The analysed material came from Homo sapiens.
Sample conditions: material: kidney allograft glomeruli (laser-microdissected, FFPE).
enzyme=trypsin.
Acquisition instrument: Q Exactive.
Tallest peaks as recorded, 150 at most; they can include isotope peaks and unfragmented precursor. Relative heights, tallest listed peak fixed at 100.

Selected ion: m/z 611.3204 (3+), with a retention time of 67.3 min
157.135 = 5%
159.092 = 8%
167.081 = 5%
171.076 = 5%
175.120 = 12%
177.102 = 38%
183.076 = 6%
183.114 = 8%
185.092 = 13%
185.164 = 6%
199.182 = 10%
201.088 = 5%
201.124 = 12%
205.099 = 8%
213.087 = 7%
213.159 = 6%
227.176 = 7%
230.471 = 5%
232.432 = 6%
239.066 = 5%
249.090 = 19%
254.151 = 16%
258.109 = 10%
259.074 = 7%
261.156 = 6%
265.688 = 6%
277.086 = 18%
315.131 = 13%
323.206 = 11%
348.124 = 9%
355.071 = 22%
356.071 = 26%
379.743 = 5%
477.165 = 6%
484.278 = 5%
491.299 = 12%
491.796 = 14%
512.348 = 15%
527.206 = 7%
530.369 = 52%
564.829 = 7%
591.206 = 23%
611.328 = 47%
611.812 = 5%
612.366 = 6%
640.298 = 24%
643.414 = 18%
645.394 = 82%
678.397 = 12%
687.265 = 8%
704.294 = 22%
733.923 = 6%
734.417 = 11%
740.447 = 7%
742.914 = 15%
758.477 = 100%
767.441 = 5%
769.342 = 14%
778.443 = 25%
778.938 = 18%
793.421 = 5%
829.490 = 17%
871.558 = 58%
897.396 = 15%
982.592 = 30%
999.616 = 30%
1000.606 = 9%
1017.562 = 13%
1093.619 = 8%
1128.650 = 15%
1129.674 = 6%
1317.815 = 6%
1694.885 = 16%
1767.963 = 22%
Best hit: M(+15.99)EAENLEQLIDQK(+14.02)LK 0.80; alternatively M(+15.99)EAENLEQLIDQKLK(+14.02) 0.05; alternatively something unlisted 0.15
The fragments leave the site open.
Source protein: Laminin subunit gamma-1 (LAMC1, P11047); Observed mass: 1830.939 Da
Peak assignments under the best match: int EA-H2O 183.076; int LI-CO 199.182; int EA 201.088; b(2)-CH4SO 213.087; int LI 227.176; a(2) 249.090; int EQ 258.109; b(2)-H2O 259.074; y(4) 2+ 265.688; b(2) 277.086; int AEN 315.131; y(5) 2+ 323.206; b(3) 348.124; y(6) 2+ 379.743; b(4) 477.165; int LEQL 484.278; y(8)-H2O 2+ 491.299; y(8)-NH3 2+ 491.796; y(4) 530.369; y(9) 2+ 564.829; b(5) 591.206; b(6)-CH4SO 640.298; y(5) 645.394; y(11) 2+ 678.397; b(6)-NH3 687.265; b(6) 704.294; y(12)-H2O 2+ 733.923; y(12)-NH3 2+ 734.417; y(12) 2+ 742.914; y(6) 758.477; b(7)-CH4SO 769.342; y(13) 2+ 778.443; y(13) 2+ iso1 778.938; y(7) 871.558; b(8)-CH4SO 897.396; y(8)-NH3 982.592; y(8) 999.616; y(9) 1128.650